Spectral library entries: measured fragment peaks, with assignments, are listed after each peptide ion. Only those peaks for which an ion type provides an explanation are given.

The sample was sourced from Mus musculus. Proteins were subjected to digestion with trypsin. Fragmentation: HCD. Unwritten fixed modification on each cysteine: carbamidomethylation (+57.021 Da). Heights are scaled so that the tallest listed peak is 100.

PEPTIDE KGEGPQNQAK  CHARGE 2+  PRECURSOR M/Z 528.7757
101.072	9 [imm(Q)]
101.108	6 [a1]
129.102	100 [y1-H2O]
130.086	19 [y1-NH3]
147.113	28 [y1]
186.124	7 [b2]
218.150	14 [y2]
226.119	5 [b5-H2O^2+]
290.642	15 [b6-NH3^2+]
346.207	5 [y3]
372.190	5 [b4]
460.249	6 [y4]
520.264	4 [precursor-NH3^2+]
597.298	5 [b6]
685.364	8 [y6]
711.346	5 [b7]
742.384	15 [y7]
928.451	26 [y9]
Confidence: very strong, 99%

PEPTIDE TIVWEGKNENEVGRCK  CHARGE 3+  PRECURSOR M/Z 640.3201
129.102	21 [y1-H2O]
130.086	7 [y1-NH3]
147.113	7 [y1]
159.092	11 [imm(W)]
186.124	7 [int. GK]
187.144	100 [a2]
215.139	36 [b2]
244.093	1 [int. NE]
258.160	6 [int. VW-CO]
286.154	8 [int. VW]
307.144	3 [y2]
314.207	5 [b3]
316.129	3 [int. WE]
429.208	2 [int. EGKN]
520.266	10 [y4]
617.302	2 [y10^2+]
619.334	9 [y5]
637.305	2 [y11-NH3^2+]
645.813	12 [y11^2+]
701.331	6 [y12-H2O^2+]
710.336	8 [y12^2+]
748.376	4 [y6]
794.863	4 [y13-NH3^2+]
803.373	11 [y13^2+]
844.402	1 [y7-H2O]
852.907	7 [y14^2+]
862.423	6 [y7]
991.461	4 [y8]
1088.479	1 [y9-NH3]
1105.503	6 [y9]
1290.619	2 [y11]
Confidence: very strong, 99%

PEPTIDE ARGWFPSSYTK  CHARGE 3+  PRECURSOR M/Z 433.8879
120.081	100 [imm(F)]
129.102	38 [y1-H2O]
130.086	22 [y1-NH3]
136.076	19 [imm(Y)]
147.113	27 [y1]
157.097	6 [int. PS-CO]
159.092	5 [imm(W)]
167.082	6 [int. PS-H2O]
185.092	6 [int. PS]
211.119	21 [b2-NH3]
223.108	6 [int. SY-CO]
228.146	9 [b2]
230.150	8 [y2-H2O]
248.161	21 [y2]
251.102	3 [int. SY]
254.114	11 [int. PSS-H2O]
268.140	4 [b3-NH3]
272.124	7 [int. PSS]
285.167	10 [b3]
341.674	11 [y6^2+]
411.223	8 [y3]
443.251	31 [a4]
471.246	31 [b4]
498.256	10 [y4]
567.277	3 [y5-H2O]
585.288	22 [y5]
590.320	36 [a5]
618.315	21 [b5]
664.329	6 [y6-H2O]
682.341	22 [y6]
Confidence: very strong, 99%

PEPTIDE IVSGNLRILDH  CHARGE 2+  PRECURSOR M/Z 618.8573
110.072	47 [imm(H)]
156.077	55 [y1]
185.165	100 [a2]
213.160	20 [b2]
253.093	10 [y2-H2O]
259.103	7 [int. SGN]
271.104	20 [y2]
372.188	3 [int. SGNL]
384.188	3 [y3]
497.273	2 [y4]
512.780	9 [y9^2+]
513.281	9 [y9^2+ iso1]
562.312	2 [y10^2+]
740.439	6 [b7]
766.455	2 [y6]
825.530	2 [a8]
853.527	2 [b8]
937.519	7 [y8]
938.613	6 [a9]
966.611	3 [b9]
1006.538	6 [y9-H2O]
1024.553	33 [y9]
1025.555	37 [y9 iso1]
1081.632	8 [b10]
1123.615	5 [y10]
1124.617	6 [y10 iso1]
Confidence: very strong, 99%